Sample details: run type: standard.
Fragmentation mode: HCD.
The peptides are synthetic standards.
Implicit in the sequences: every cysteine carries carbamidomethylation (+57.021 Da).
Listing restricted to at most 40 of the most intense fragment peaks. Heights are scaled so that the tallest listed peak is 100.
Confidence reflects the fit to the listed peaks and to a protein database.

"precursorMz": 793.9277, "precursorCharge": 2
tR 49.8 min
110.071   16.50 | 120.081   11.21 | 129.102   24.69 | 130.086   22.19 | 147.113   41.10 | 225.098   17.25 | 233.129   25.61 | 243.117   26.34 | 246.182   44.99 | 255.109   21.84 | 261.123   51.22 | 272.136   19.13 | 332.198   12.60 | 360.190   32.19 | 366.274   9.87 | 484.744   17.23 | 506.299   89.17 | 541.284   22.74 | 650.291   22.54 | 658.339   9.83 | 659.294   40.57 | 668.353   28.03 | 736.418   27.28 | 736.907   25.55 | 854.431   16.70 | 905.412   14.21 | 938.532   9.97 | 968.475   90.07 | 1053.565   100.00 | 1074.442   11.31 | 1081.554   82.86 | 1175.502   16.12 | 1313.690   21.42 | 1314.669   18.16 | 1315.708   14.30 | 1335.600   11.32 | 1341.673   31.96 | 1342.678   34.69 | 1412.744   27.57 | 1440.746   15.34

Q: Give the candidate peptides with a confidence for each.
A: DRPWIWNIPYVK
Chance of being right: 99%

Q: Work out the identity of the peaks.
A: 129.102 [y1-H2O], 130.086 [y1-NH3], 147.113 [y1], 233.129 [internal PY-CO], 246.182 [y2], 255.109 [b2-NH3], 261.123 [internal PY], 272.136 [b2], 360.190 [internal PYV], 484.744 [b7 2+], 506.299 [y4], 541.284 [b8 2+], 668.353 [b5], 736.418 [y11 2+], 854.431 [b6], 968.475 [b7], 1053.565 [a8], 1081.554 [b8], 1341.673 [b10], 1342.678 [b10 13C], 1412.744 [a11], 1440.746 [b11]

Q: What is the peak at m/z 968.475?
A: The peak at m/z 968.475 is the ion b7, which here means the first 7 residues (DRPWIWN), charge 1+.

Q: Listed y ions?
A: y1, y2, y4 and y11.